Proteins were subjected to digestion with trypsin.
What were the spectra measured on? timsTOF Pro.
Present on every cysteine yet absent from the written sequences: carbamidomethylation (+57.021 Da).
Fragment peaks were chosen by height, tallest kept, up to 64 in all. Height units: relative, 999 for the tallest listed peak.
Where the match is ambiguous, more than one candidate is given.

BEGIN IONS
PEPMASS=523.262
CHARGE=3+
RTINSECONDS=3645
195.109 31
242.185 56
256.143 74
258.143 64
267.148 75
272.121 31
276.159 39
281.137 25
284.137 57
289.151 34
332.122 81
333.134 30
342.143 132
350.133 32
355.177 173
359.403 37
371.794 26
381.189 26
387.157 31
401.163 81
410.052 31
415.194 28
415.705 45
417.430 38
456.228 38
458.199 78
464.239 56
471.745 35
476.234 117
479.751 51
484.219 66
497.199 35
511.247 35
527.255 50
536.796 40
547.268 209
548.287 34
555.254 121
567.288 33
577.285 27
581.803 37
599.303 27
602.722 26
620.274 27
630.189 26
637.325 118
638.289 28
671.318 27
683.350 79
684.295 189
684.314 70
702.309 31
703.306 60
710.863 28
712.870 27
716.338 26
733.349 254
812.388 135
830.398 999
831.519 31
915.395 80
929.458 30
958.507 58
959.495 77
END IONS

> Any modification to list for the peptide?
No, nothing to report.

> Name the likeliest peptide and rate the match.
FFSDLKPWAEAEK
Estimated probability: 99%

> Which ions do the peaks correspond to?
242.185  internal-LK
256.143  internal-PW-CO
258.143  y(2)-H2O+
267.148  a(2)+
272.121  internal-AEA
276.159  y(2)+
284.137  internal-PW
332.122  internal-FSD-H2O
350.133  internal-FSD
355.177  internal-PWA
401.163  internal-AEAE
415.705  y(7)++
476.234  y(4)+
479.751  y(8)++
484.219  internal-PWAE
497.199  b(4)+
547.268  y(5)+
555.254  internal-PWAEA
637.325  y(11)++
684.295  internal-PWAEAE
710.863  y(12)++
716.338  y(6)-NH3+
733.349  y(6)+
812.388  y(7)-H2O+
830.398  y(7)+
958.507  y(8)+

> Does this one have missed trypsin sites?
None were missed.

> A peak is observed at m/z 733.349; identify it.
Assignment for m/z 733.349: y(6)+, i.e. the last 6 residues (WAEAEK), charge 1+.

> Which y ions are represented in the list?
y2, y4, y5, y6, y7, y8, y11 and y12.